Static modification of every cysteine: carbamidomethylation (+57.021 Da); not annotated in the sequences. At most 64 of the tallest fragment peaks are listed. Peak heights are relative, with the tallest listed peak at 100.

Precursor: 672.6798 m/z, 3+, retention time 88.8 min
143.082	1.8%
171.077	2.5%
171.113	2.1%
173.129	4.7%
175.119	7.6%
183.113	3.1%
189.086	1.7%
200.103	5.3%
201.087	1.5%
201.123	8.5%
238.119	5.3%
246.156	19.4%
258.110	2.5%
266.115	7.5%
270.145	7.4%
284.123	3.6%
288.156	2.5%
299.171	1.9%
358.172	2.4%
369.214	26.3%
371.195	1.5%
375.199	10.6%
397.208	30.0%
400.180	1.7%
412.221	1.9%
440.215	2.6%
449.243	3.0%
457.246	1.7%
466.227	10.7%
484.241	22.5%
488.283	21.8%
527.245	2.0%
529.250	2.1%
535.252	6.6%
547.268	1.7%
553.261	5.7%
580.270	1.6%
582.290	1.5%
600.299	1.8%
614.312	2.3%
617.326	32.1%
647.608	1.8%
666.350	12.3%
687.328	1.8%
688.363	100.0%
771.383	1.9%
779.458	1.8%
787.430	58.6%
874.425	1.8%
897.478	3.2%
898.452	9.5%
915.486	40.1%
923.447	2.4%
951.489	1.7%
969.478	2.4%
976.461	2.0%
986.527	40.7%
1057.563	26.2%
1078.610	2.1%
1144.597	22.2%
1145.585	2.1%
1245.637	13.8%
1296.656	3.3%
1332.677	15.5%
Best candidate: [-17.0265]-QTALSSLSTSAAQVAELEAR
Conf.: confident, 99%
Modified residues: cyclisation to pyroglutamate on the N-terminus | Molecular formula: C84H142N24O33 | Error: +0.2 ppm | Intensity explained: 90% | Bonds covered: 16 of 19 | From protein: XRCC4 coiled-coil domain-containing protein (SMACR_02334, A0A8S8ZXB1) | Stretches of unproven order: Q1-A3, S6-L7
Interpreted peaks:
internal-AA: 143.082
internal-ST-H2O: 171.077
internal-VA: 171.113
internal-LS-CO: 173.129
y1: 175.119
internal-LS-H2O: 183.113
internal-ST: 189.086
internal-AQ: 200.103
internal-AE: 201.087
internal-LS: 201.123
y2: 246.156
b3-H2O: 266.115
internal-LSS-H2O: 270.145
b3: 284.123
internal-LSS: 288.156
internal-AQV: 299.171
y3-NH3: 358.172
a4: 369.214
y3: 375.199
b4: 397.208
y8-H2O²⁺: 449.243
b5-H2O: 466.227
b5: 484.241
y4: 488.283
b6-H2O: 553.261
y5-NH3: 600.299
y5: 617.326
b7-H2O: 666.350
y6: 688.363
b8: 771.383
y7: 787.430
y8-H2O: 897.478
y8: 915.486
y9: 986.527
y10: 1057.563
y11: 1144.597
y12: 1245.637
y13: 1332.677

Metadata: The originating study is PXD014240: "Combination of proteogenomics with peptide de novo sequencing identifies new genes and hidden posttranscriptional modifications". Sample source (organism): Sordaria macrospora. Sample conditions: strain: R19027 (wild type); genotype: wild type; genome: PRJNA391581; material: mycelium; time: 7 days; medium: BMM liquid medium; method: trypsin digestion, pH 8. Digestion of the proteins employed trypsin.